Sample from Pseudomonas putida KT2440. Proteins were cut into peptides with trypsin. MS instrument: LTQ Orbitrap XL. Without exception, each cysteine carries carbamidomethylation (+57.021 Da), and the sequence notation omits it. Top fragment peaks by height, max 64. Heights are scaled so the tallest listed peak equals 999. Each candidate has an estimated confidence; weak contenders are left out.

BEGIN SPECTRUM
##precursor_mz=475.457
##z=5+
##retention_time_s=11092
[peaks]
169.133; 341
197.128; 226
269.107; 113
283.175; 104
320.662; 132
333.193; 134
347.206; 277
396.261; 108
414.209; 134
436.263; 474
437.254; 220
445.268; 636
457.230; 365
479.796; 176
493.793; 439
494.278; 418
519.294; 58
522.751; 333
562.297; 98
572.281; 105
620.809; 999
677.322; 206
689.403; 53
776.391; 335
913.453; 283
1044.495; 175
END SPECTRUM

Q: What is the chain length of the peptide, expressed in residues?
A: 20 residues.

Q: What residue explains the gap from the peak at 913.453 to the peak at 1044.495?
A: A residue mass of 131.040, that of methionine (M), matches the observed gap of 131.042.

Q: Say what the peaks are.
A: 333.193 is y2 | 562.297 is y4 | 677.322 is y5 | 776.391 is y6 | 913.453 is y7 | 457.230 is y7++ | 1044.495 is y8 | 522.751 is y8++ | 572.281 is y9++ | 620.809 is y10++ | 414.209 is y10+++ | 347.206 is b3 | 494.278 is b4 | 445.268 is b8++ | 493.793 is b9++ | 436.263 is b8-H2O++ | 169.133 is PV-CO internal | 197.128 is PV internal | 269.107 is MH internal | 283.175 is PGK internal | 396.261 is PGKL internal

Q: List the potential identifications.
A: KAFFPGKLPFPVMHVDTQWK - very high, 99%

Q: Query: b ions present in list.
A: b3, b4, b8 and b9.

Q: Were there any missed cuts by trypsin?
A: 2 missed: after K1 and K7.

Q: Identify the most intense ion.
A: The identity of the m/z 620.809 peak is y10++: the last 10 residues (PVMHVDTQWK), charge 2+.